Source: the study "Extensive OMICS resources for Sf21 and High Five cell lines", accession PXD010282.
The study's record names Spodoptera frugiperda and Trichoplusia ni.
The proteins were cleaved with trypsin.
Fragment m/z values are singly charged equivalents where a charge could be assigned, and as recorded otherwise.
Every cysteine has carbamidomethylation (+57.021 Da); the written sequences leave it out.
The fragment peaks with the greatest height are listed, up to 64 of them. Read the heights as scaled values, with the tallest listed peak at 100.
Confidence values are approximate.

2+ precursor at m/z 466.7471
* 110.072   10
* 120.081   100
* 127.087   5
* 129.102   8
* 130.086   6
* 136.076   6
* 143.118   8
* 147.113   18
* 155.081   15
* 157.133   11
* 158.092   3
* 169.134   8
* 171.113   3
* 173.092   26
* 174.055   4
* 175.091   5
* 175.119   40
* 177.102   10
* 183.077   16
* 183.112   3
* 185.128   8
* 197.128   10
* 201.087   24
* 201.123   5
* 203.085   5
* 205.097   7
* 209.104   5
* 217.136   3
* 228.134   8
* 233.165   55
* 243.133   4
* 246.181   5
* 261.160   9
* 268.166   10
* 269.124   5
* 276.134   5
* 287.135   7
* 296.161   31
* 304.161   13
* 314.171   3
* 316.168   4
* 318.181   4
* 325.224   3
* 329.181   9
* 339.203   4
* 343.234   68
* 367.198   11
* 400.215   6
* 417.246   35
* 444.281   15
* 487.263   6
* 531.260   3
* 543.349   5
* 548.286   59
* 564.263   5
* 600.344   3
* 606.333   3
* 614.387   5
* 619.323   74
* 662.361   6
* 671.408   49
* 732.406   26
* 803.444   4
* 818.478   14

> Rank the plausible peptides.
- EALAMLER, probability 99%

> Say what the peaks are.
m/z 175.119: y1
m/z 304.161: y2
m/z 417.246: y3
m/z 548.286: y4
m/z 619.323: y5
m/z 732.406: y6
m/z 803.444: y7
m/z 201.087: b2
m/z 314.171: b3
m/z 158.092: y1-17
m/z 287.135: y2-17
m/z 400.215: y3-17
m/z 531.260: y4-17
m/z 183.077: b2-18
m/z 296.161: b3-18
m/z 367.198: b4-18
m/z 173.092: a2
m/z 157.133: internal-AL-28
m/z 175.091: internal-AM-28
m/z 185.128: internal-AL
m/z 203.085: internal-AM
m/z 243.133: internal-LE
m/z 316.168: internal-LAM

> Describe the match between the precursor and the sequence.
The calculated m/z comes out at 466.7471, for an error of -0.1 ppm.

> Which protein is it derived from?
Signal recognition particle subunit SRP68 (LOC118264235, A0A2H1WXZ3, Spodoptera frugiperda), residues 445 to 452 (other genes whose proteins hold it: 1).

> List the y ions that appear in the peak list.
y1, y2, y3, y4, y5, y6 and y7.